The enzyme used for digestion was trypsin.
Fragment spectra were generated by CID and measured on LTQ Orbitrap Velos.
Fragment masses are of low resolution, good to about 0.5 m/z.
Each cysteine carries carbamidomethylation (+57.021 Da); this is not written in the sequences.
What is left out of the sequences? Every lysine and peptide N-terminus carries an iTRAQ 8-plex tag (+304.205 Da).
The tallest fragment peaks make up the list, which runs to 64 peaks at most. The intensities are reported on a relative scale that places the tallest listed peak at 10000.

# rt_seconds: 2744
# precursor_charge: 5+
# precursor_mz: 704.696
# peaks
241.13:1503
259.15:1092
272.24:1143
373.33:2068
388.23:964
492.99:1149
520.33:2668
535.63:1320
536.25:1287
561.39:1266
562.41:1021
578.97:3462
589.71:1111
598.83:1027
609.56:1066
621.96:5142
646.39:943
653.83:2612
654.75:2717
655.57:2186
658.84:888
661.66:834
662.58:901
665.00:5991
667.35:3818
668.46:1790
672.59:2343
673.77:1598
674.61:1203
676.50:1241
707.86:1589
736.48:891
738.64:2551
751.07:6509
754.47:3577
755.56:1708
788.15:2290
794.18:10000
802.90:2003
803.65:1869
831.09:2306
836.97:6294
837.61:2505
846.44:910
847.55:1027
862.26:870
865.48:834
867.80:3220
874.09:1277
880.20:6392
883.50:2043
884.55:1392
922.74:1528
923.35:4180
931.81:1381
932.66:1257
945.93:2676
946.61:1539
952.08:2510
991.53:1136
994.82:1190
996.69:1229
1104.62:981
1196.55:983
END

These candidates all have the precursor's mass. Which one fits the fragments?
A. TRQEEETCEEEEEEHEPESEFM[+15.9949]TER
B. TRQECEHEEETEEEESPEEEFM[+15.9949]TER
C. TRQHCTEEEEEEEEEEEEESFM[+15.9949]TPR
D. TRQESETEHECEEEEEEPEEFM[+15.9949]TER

C = TRQHCTEEEEEEEEEEEEESFM[+15.9949]TPR.

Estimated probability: 99%
Peak annotations: 751.07 -> b15^3+, 836.97 -> b17^3+, 665.00 -> b13^3+, 621.96 -> b12^3+, 667.35 -> y5, 754.47 -> y6, 867.80 -> b11^2+, 520.33 -> y4, 738.64 -> b9^2+, 373.33 -> y3, 883.50 -> y7, 668.46 -> y5 13C, 755.56 -> y6 13C, 884.55 -> y7 13C, 996.69 -> b13^2+, 272.24 -> y2, 609.56 -> b7^2+, 662.58 -> a3, 736.48 -> y6-H2O, 865.48 -> y7-H2O